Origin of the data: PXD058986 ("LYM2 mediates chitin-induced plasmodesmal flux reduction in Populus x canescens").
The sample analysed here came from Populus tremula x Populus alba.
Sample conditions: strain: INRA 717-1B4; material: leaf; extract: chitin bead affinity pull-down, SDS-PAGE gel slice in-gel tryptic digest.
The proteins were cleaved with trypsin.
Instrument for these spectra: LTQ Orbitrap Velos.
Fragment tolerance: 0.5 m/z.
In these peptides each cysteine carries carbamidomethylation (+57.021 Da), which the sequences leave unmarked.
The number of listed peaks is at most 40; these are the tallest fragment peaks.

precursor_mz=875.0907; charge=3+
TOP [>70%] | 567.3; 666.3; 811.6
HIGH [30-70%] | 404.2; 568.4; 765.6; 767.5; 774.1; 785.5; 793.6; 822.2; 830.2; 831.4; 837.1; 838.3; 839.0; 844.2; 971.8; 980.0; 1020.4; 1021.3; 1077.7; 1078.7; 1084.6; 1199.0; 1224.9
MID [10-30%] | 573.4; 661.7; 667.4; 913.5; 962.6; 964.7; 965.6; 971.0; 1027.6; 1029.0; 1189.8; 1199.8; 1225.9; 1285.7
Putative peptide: VQAGTTHGVLLFNSNGM[Oxidation]DVVYGGDR
How sure: fairly confident
Formula: C112H175N33O38S
Monoisotopic mass: 2622.2496 Da
Cleavages seen: 11 of 24
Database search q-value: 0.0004
Residues the ladder does not order: V1-Q2, A3-L10, S14-N15, M17-D18, G22-R25
Fragment ions: 567.3: y5 | 666.3: y6 | 1077.7: b11 | 765.6: y7 | 980.0: b19²⁺ | 1199.0: y23²⁺ | 774.1: y14²⁺ | 404.2: y4 | 1078.7: b11 M+1 | 1084.6: y10 | 1224.9: b12 | 568.4: y5 M+1 | 667.4: y6 M+1 | 1029.0: b20²⁺ | 1225.9: b12 M+1 | 1027.6: y9 | 1285.7: y12 | 1189.8: y23-H2O²⁺ | 964.7: b10